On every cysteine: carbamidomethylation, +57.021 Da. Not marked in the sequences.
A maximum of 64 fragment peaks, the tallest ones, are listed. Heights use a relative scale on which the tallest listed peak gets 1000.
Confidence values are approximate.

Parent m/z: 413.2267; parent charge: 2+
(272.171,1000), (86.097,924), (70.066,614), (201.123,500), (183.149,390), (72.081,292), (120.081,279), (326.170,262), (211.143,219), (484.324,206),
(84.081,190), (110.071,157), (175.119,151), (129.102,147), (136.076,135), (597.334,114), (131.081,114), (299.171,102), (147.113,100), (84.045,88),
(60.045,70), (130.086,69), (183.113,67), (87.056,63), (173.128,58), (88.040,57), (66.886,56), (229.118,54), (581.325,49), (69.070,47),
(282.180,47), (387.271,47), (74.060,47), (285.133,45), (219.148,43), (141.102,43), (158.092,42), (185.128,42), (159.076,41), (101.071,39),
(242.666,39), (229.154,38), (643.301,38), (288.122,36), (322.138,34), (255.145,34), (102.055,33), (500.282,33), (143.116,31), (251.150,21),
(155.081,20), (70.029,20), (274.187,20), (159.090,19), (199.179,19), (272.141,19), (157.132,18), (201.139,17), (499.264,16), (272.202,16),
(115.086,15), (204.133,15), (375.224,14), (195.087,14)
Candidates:
1. DLPLDPR | 0.80
Explained peaks: 70.066 imm(P); 86.097 imm(L/I); 88.040 a(1)+; 158.092 y(1)-NH3+; 175.119 y(1)+; 183.149 int(LP-CO); 201.123 a(2)+; 211.143 int(LP); 229.118 b(2)+; 255.145 y(2)-NH3+; 272.171 y(2)+; 299.171 y(5)++; 326.170 b(3)+; 500.282 y(4)+; 597.334 y(5)+

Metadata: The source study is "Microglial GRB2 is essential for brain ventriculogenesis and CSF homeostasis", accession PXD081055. The sample originates from Mus musculus. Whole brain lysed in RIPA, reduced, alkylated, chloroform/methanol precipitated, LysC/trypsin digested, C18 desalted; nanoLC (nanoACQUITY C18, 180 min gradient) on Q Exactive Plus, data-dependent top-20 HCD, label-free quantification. Sample details: material: whole brain; genotype: microglia-specific Grb2 knockout (Cx3cr1-Cre Grb2 fl/fl); health: hydrocephalus. Peptides were produced with trypsin as the protease. The instrument in this experiment was Q Exactive Plus; ions were fragmented by HCD.